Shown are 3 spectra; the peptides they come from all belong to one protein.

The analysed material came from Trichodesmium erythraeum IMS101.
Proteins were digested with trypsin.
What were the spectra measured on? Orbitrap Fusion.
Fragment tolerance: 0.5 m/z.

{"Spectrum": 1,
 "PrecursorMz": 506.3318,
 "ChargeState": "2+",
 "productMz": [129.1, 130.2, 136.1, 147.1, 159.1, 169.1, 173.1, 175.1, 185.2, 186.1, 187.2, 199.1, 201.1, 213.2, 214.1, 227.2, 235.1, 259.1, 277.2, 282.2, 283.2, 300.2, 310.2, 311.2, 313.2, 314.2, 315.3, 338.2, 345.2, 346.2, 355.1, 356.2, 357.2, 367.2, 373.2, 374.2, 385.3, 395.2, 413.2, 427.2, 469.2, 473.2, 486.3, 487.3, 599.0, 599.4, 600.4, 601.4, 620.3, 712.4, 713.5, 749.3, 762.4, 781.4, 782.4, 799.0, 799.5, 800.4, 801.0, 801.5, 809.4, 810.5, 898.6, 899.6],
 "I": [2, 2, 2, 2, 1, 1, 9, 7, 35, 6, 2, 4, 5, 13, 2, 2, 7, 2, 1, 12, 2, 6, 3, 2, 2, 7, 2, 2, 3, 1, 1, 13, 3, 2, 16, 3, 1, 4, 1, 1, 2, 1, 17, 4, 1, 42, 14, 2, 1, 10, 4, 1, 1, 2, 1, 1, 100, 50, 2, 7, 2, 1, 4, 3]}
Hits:
#1 LVSIIIPTR (prob. 0.99)
Peaks accounted for:
m/z 799.5: y(7)
m/z 800.4: y(7) 13C
m/z 599.4: y(5)
m/z 185.2: a(2)
m/z 486.3: y(4)
m/z 373.2: y(3)
m/z 600.4: y(5) 13C
m/z 213.2: b(2)
m/z 356.2: y(3)-NH3
m/z 282.2: b(3)-H2O
m/z 712.4: y(6)
m/z 175.1: y(1)
m/z 300.2: b(3)
m/z 487.3: y(4) 13C
m/z 713.5: y(6) 13C
m/z 898.6: y(8)
m/z 395.2: b(4)-H2O
m/z 374.2: y(3) 13C
m/z 357.2: y(3)-NH3 13C
m/z 469.2: y(4)-NH3

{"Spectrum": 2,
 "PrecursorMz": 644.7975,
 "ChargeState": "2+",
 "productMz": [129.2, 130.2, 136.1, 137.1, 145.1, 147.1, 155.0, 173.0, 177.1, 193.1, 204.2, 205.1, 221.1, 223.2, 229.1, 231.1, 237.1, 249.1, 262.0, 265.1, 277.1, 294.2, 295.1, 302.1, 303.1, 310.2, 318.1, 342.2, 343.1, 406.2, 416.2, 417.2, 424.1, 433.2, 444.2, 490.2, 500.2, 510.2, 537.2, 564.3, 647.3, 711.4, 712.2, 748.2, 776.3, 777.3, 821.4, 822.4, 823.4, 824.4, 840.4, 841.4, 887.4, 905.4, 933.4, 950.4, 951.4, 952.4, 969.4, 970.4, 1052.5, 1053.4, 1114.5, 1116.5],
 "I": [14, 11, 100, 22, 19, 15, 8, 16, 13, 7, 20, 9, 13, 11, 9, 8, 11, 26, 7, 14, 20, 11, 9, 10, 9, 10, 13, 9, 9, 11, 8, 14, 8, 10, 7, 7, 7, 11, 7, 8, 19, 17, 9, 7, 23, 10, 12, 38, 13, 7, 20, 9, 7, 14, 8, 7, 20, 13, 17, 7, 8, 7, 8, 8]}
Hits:
#1 ATFEEFM[Oxidation]NVGK (prob. 0.99)
Peaks accounted for:
m/z 822.4: y(7)-H2O
m/z 951.4: y(8)-H2O
m/z 204.2: y(2)
m/z 840.4: y(7)
m/z 145.1: a(2)
m/z 711.4: y(6)
m/z 969.4: y(8)
m/z 173.0: b(2)
m/z 147.1: y(1)
m/z 417.2: y(4)
m/z 129.2: y(1)-H2O
m/z 823.4: y(7)-H2O 13C
m/z 302.1: b(3)-H2O
m/z 712.2: y(6) 13C
m/z 841.4: y(7) 13C
m/z 564.3: y(5)
m/z 1116.5: y(9)
m/z 1114.5: a(10)
m/z 155.0: b(2)-H2O
m/z 970.4: y(8) 13C

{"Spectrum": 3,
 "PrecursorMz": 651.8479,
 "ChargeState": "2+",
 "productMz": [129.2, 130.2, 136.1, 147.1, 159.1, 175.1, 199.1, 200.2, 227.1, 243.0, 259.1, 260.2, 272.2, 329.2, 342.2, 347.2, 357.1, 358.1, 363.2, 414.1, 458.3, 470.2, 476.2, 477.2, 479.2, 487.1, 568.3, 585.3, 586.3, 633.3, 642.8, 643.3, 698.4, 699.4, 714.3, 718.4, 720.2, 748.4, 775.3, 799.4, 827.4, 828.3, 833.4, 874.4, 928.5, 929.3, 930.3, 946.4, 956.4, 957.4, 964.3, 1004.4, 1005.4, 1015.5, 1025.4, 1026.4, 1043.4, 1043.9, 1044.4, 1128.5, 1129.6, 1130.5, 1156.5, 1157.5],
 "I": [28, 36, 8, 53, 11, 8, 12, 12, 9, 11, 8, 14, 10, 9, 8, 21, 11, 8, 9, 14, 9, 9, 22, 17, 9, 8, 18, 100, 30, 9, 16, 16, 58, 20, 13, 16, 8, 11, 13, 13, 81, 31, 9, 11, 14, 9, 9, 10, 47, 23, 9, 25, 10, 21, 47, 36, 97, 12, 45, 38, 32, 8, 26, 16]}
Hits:
#1 RAELDLEESIK (prob. 0.99)
Peaks accounted for:
m/z 585.3: b(5)
m/z 1043.4: b(9)
m/z 827.4: b(7)
m/z 698.4: b(6)
m/z 147.1: y(1)
m/z 1025.4: b(9)-H2O
m/z 956.4: b(8)
m/z 1026.4: b(9)-H2O 13C
m/z 828.3: b(7) 13C
m/z 586.3: b(5) 13C
m/z 129.2: a(1) or y(1)-H2O
m/z 1156.5: b(10)
m/z 957.4: b(8) 13C
m/z 476.2: y(4)
m/z 1015.5: a(9)
m/z 347.2: y(3)
m/z 699.4: b(6) 13C
m/z 568.3: b(5)-NH3
m/z 1157.5: b(10) 13C
m/z 642.8: parent-H2O^2
m/z 718.4: y(6)
m/z 928.5: y(8)-H2O or a(8)
m/z 260.2: y(2)
m/z 799.4: a(7)
m/z 357.1: b(3)
m/z 946.4: y(8)
m/z 833.4: y(7)
m/z 329.2: a(3) or y(3)-H2O
m/z 470.2: b(4)

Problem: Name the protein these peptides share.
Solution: Glycosyl transferase, family 2 (Tery_2707, Q111C8).

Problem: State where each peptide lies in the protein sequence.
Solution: ATFEEFMNVGK (147-157), RAELDLEESIK (673-683), LVSIIIPTR (1082-1090).

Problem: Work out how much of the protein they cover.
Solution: 31 of 1486 amino acid residues (2%).